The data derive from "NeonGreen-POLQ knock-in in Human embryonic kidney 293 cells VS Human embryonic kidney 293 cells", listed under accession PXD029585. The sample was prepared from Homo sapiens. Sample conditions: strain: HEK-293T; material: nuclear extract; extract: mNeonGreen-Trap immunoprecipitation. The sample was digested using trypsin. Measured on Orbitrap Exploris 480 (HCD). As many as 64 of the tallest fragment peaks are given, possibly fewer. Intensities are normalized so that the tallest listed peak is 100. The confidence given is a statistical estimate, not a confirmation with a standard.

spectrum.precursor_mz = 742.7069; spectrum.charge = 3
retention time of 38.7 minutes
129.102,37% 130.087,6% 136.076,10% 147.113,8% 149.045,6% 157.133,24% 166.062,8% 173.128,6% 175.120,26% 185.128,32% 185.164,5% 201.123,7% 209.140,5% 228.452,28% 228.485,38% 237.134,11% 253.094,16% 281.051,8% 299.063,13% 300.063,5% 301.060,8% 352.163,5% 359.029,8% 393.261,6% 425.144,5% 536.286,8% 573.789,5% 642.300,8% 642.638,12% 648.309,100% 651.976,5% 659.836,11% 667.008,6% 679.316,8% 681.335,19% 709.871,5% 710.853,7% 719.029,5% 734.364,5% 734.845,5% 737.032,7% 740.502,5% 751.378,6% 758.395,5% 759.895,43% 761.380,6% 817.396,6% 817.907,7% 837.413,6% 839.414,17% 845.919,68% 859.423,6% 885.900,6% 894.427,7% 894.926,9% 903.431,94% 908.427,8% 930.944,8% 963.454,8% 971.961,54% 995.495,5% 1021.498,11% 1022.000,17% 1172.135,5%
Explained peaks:
- 648.309: y17+++
- 903.431: y16++
- 845.919: y15++
- 971.961: y17++
- 759.895: y13++
- 185.128: b2
- 175.120: y1
- 157.133: a2
- 681.335: y18+++
- 1022.000: y18++ iso1
- 253.094: int(HD)
- 237.134: int(VH)
- 659.836: y11++
- 1021.498: y18++
- 136.076: Imm-Y
- 894.926: y16-NH3++
- 963.454: y17-NH3++
- 536.286: b5
- 737.032: precursor-NH3+++
- 201.123: int(TV)
- 894.427: y16-H2O++
- 751.378: y13-NH3++
- 173.128: int(TV-CO)
- 837.413: y15-NH3++
- 719.029: y19+++
- 209.140: int(VH-CO)
- 734.364: b14-NH3++
- 425.144: int(HDGD)
- 352.163: int(VHD)
Plausible peptides: {"ALVHDGDTVSVHRPGFYAER": 0.99}
Chemical formula: C98H148N30O30
Calculated monoisotopic mass: 2225.0978 Da
Mass error: +0.5 ppm
Intensity explained: 65%
Bonds covered: 8 of 19
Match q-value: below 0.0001
Source protein: Phosphatidylinositol 4-phosphate 5-kinase type-1 alpha (PIP5K1A, Q99755)
Location: 421-440
Organism: Homo sapiens